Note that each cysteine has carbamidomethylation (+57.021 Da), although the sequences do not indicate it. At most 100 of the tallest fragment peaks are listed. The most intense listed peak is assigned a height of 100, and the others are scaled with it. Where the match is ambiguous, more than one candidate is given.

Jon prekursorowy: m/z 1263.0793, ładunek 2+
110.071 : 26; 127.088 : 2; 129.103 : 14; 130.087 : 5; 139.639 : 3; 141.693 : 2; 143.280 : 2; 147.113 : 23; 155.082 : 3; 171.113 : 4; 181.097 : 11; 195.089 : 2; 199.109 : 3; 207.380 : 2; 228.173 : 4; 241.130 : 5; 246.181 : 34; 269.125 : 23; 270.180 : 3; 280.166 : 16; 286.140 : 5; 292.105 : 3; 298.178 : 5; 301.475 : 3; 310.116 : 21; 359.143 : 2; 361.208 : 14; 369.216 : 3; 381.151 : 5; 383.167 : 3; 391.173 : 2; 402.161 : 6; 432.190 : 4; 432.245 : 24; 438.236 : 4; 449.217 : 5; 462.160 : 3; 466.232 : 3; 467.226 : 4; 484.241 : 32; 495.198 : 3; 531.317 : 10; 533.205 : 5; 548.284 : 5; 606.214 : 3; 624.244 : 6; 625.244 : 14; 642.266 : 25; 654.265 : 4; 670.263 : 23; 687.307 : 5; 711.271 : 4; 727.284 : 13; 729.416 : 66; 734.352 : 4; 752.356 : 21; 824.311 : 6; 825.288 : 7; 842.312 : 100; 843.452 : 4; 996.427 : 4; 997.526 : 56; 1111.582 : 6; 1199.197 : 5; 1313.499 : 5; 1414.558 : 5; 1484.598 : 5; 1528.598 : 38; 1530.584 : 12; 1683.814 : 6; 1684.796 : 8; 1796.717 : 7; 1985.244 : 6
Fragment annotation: {"y1 +K": 147.11, "y2 +V": 246.18, "y3 +D": 361.21, "y4 +A": 432.25, "y5 +V": 531.32, "y7 +PT": 729.42, "y8 +N": 843.45, "y10 +PG": 997.53, "y11 +N": 1111.58, "y16": 1683.81, "b4": 462.16, "b5 +A": 533.21, "b6 +H": 670.26, "b7 +G": 727.28, "b8 +D": 842.31, "b12": 1313.50, "b13 +T": 1414.56, "b14 +N": 1528.60, "b17 +PGN": 1796.72, "y1-18": 129.10, "y1-17": 130.09, "y2-18": 228.17, "b8-18": 824.31, "b8-17": 825.29, "a6": 642.27, "int. PG-28": 127.09, "int. PG": 155.08, "int. VA": 171.11, "int. PT-18": 181.10, "int. HG": 195.09, "int. PT": 199.11, "int. NPG": 269.13, "int. PTV-18": 280.17, "int. VAD": 286.14, "int. PTV": 298.18, "int. HGD": 310.12, "int. AHGD": 381.15, "int. NPGN": 383.17, "int. SENA": 402.16, "int. PGNPT": 467.23, "int. PTVAD": 484.24, "Imm-H": 110.07}
Peptide candidates:
1) MSENAHGDPCTLTNPGNPTVADVK - 99%
Matched intensity: 81%; Bonds covered: 15 of 23; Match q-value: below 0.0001; Observed mass: 2524.144 Da; Order taken from the database: M1-N4, P9-L12, P15-G16, P18-T19

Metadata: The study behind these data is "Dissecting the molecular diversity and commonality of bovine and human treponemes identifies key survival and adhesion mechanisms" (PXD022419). Recorded for this sample: material: cell pellet. The digest was prepared with trypsin. The experiment used Q Exactive as its mass spectrometer.